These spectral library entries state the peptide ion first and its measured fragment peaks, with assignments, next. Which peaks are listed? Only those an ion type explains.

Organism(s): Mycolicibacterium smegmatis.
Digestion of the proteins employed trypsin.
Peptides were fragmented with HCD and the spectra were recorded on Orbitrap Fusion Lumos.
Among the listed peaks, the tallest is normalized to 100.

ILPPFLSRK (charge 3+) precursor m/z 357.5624
129.102 40 y1-H2O
199.179 85 a2
374.227 88 y6++
422.753 77 y7++
503.328 48 y4
650.394 50 y5
747.448 100 y6
Confidence: confident, 99%